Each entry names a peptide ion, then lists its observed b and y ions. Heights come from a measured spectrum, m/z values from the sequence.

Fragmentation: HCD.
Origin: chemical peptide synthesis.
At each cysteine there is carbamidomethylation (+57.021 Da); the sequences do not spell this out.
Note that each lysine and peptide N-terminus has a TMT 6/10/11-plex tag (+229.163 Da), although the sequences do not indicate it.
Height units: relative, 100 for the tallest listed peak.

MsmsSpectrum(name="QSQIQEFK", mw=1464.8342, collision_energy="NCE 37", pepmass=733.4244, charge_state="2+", peakList=[(358.229,88,"b1"),(376.276,97,"y1"),(445.261,40,"b2"),(523.344,76,"y2"),(573.319,100,"b3"),(652.387,52,"y3"),(686.403,56,"b4"),(780.445,69,"y4"),(814.462,40,"b5"),(893.529,37,"y5"),(943.505,58,"b6"),(1021.588,14,"y6"),(1090.573,23,"b7"),(1108.620,60,"y7")])

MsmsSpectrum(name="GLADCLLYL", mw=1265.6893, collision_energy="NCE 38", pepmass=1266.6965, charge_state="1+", peakList=[(287.192,27,"b1"),(295.165,1,"y2"),(400.276,34,"b2"),(471.313,20,"b3"),(586.340,100,"b4"),(746.370,69,"b5"),(859.455,34,"b6"),(972.539,13,"b7"),(1135.602,2,"b8")])

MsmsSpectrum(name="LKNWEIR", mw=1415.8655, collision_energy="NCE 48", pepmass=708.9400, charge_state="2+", peakList=[(175.119,100,"y1"),(288.203,67,"y2"),(343.254,40,"b1"),(417.246,5,"y3"),(500.821,6,"b4^2"),(565.342,5,"b5^2"),(603.325,8,"y4"),(700.512,5,"b2"),(717.368,4,"y5"),(814.555,12,"b3"),(1000.634,1,"b4"),(1074.626,2,"y6")])

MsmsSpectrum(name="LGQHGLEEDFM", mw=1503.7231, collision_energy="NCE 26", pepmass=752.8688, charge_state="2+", peakList=[(150.058,1,"y1"),(297.127,5,"y2"),(343.254,1,"b1"),(361.711,5,"b5^2"),(418.253,5,"b6^2"),(482.774,17,"b7^2"),(528.334,4,"b3"),(541.196,1,"y4"),(547.296,22,"b8^2"),(604.809,100,"b9^2"),(665.393,9,"b4"),(670.239,1,"y5"),(678.343,41,"b10^2"),(722.415,3,"b5"),(835.499,5,"b6"),(964.541,3,"b7"),(977.403,1,"y8"),(1208.611,2,"b9")])

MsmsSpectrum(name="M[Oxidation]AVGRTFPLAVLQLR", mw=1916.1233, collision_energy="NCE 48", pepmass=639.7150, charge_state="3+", peakList=[(175.119,100,"y1"),(288.203,14,"y2"),(377.206,3,"b1"),(380.720,2,"b5^2"),(416.262,11,"y3"),(448.243,7,"b2"),(504.779,3,"b7^2"),(529.346,15,"y4"),(547.311,4,"b3"),(553.305,2,"b8^2"),(609.847,3,"b9^2"),(628.414,12,"y5"),(645.366,5,"b10^2"),(657.406,2,"y11^2"),(685.917,1,"y12^2"),(699.451,25,"y6"),(735.451,4,"y13^2"),(770.970,12,"y14^2"),(812.535,15,"y7"),(909.588,36,"y8"),(1056.656,12,"y9"),(1157.704,7,"y10")])

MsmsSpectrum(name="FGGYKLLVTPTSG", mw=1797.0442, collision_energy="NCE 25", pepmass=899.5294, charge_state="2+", peakList=[(264.119,2,"y3"),(361.172,29,"y4"),(377.239,4,"b1"),(434.260,1,"b2"),(462.219,15,"y5"),(561.288,1,"y6"),(562.847,5,"b6^2"),(619.389,16,"b7^2"),(654.345,1,"b4"),(668.923,56,"b8^2"),(674.372,1,"y7"),(719.447,100,"b9^2"),(818.497,17,"b11^2"),(862.013,16,"b12^2"),(1011.603,1,"b5"),(1124.687,2,"b6"),(1237.771,3,"b7"),(1336.839,8,"b8"),(1421.820,1,"y12"),(1437.887,9,"b9")])

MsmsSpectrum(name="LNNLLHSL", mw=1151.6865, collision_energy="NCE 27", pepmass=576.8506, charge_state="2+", peakList=[(110.071,46,"imm. H"),(219.134,6,"y2"),(343.254,2,"b1"),(356.193,50,"y3"),(457.297,1,"b2"),(467.787,100,"b6^2"),(469.277,5,"y4"),(511.303,69,"b7^2"),(571.340,12,"b3"),(684.424,26,"b4"),(797.508,83,"b5"),(934.567,3,"b6")])

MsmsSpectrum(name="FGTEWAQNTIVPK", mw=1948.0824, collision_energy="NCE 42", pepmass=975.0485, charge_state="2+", peakList=[(376.276,37,"y1"),(377.239,16,"b1"),(434.260,13,"b2"),(473.328,100,"y2"),(535.308,20,"b3"),(572.397,10,"y3"),(664.350,63,"b4"),(685.481,1,"y4"),(850.430,33,"b5"),(921.467,25,"b6"),(1049.525,13,"b7"),(1163.568,11,"b8"),(1264.616,5,"b9"),(1377.700,1,"b10")])

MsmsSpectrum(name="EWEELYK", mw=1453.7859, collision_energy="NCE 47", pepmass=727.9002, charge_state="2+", peakList=[(359.213,100,"b1"),(376.276,34,"y1"),(539.339,19,"y2"),(545.292,24,"b2"),(652.423,6,"y3"),(674.335,36,"b3"),(781.466,4,"y4"),(803.377,25,"b4"),(910.508,1,"y5"),(916.461,3,"b5")])

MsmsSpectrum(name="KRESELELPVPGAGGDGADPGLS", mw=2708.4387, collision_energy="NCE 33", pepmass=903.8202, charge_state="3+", peakList=[(219.134,6,"y2"),(276.155,2,"y3"),(373.208,45,"y4"),(488.235,5,"y5"),(544.827,4,"b5^2"),(587.428,3,"b1"),(601.369,2,"b6^2"),(665.890,35,"b7^2"),(722.432,40,"b8^2"),(770.959,50,"b9^2"),(820.493,100,"b10^2"),(897.530,11,"b12^2"),(933.048,7,"b13^2"),(961.559,5,"b14^2"),(990.070,3,"b15^2"),(1047.583,13,"b16^2"),(1070.475,6,"y13"),(1076.094,6,"b17^2"),(1111.613,8,"b18^2"),(1169.126,39,"b19^2"),(1246.163,5,"b21^2"),(1330.773,5,"b7"),(1443.857,5,"b8"),(1639.978,5,"b10")])

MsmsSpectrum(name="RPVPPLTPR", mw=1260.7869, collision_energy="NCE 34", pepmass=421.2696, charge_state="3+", peakList=[(175.119,25,"y1"),(193.639,25,"b1^2"),(242.166,6,"b2^2"),(272.172,15,"y2"),(291.700,36,"b3^2"),(292.182,19,"y5^2"),(340.226,50,"b4^2"),(340.708,50,"y6^2"),(373.219,12,"y3"),(386.271,11,"b1"),(388.753,38,"b5^2"),(438.769,2,"y8^2"),(445.295,43,"b6^2"),(483.324,4,"b2"),(486.303,20,"y4"),(495.819,38,"b7^2"),(544.345,5,"b8^2"),(582.393,11,"b3"),(583.356,100,"y5"),(680.409,59,"y6"),(876.530,14,"y8"),(889.582,3,"b6")])

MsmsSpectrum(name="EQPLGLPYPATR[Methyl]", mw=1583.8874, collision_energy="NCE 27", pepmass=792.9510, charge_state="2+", peakList=[(189.135,28,"y1"),(359.213,53,"b1"),(458.272,13,"y4"),(487.271,100,"b2"),(584.324,6,"b3"),(613.848,3,"y11^2"),(697.408,15,"b4"),(718.388,41,"y6"),(754.430,17,"b5"),(831.472,6,"y7"),(867.514,50,"b6"),(888.494,19,"y8"),(1001.578,4,"y9"),(1098.631,51,"y10"),(1127.630,18,"b8"),(1226.689,14,"y11"),(1396.767,6,"b11")])